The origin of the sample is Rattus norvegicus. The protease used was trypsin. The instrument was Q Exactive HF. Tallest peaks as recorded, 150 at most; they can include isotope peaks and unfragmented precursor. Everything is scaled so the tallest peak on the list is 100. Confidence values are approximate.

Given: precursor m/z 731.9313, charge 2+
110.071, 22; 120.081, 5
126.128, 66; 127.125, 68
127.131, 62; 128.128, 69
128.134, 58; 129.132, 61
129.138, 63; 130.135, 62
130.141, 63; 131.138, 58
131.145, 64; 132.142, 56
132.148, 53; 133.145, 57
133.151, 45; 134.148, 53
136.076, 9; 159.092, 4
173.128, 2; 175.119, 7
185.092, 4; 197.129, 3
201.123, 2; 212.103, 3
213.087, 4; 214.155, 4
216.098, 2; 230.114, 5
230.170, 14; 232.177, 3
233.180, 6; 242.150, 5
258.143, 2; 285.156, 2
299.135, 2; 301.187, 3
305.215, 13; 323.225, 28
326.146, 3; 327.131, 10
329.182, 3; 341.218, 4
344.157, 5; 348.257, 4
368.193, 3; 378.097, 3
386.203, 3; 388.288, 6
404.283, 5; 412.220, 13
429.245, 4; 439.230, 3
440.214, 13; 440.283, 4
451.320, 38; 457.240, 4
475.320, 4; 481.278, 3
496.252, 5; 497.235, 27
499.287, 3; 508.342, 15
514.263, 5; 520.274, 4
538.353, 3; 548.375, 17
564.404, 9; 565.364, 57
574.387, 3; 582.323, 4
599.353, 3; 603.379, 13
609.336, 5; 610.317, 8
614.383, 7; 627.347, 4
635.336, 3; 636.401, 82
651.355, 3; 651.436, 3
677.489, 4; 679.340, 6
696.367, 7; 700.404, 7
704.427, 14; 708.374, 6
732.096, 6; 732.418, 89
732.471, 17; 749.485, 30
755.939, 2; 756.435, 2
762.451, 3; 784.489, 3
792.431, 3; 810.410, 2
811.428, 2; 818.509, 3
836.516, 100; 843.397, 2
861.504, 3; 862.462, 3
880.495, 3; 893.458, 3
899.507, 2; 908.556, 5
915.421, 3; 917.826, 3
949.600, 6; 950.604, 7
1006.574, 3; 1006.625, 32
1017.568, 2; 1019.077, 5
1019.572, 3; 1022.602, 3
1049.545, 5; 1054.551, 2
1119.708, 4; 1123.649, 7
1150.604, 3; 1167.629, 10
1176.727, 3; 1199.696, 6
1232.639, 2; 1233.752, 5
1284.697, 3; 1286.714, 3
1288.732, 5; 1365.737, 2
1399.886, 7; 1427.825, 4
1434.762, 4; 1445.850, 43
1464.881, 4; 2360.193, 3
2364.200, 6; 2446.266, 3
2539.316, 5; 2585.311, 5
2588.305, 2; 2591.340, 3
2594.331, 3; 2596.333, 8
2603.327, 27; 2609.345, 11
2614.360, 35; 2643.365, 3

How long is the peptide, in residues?
13 residues in total.

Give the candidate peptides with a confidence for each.
QTGGLGISIAGGK[TMTpro] (confidence 99%)

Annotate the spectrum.
y1 = 451.320; y2 = 508.342; y3 = 565.364; y4 = 636.401; y5 = 749.485; y6 = 836.516; y7 = 949.600; y8 = 1006.625; y9 = 1119.708; y10 = 1176.727; y11 = 1233.752; b2 = 230.114; b4 = 344.157; b5 = 457.240; b6 = 514.263; b7 = 627.347; y6-H2O = 818.509; b2-H2O = 212.103; b2-NH3 = 213.087; b4-H2O = 326.146; b4-NH3 = 327.131; b5-H2O = 439.230; b5-NH3 = 440.214; b6-H2O = 496.252; b6-NH3 = 497.235; b7-H2O = 609.336; b7-NH3 = 610.317; b8-H2O = 696.367; b10-H2O = 880.495; a5 = 429.245; a7 = 599.353; int IS-CO = 173.128; int IS = 201.123; int TGG = 216.098; int IAG = 242.150; int GIS = 258.143; int GGLG = 285.156; int TGGL = 329.182; int GLGI = 341.218; cleaved tag = 305.215; reporter ion = 126.128; reporter ion = 127.125; reporter ion = 127.131; reporter ion = 128.128; reporter ion = 128.134; reporter ion = 129.132; reporter ion = 129.138; reporter ion = 130.135; reporter ion = 130.141; reporter ion = 131.138; reporter ion = 131.145; reporter ion = 132.142; reporter ion = 132.148; reporter ion = 133.145; reporter ion = 133.151; reporter ion = 134.148; y7 13C = 950.604

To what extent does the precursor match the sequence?
Calculation gives m/z 731.9311, hence an error of +0.3 ppm.

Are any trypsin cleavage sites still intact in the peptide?
Count: 0.

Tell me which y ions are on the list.
y1, y2, y3, y4, y5, y6, y7, y8, y9, y10 and y11.

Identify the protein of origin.
Scribble planar cell polarity protein (Scrib, A0ABK0LKA1), residues 718 to 730; number of other genes with the same peptide: 1.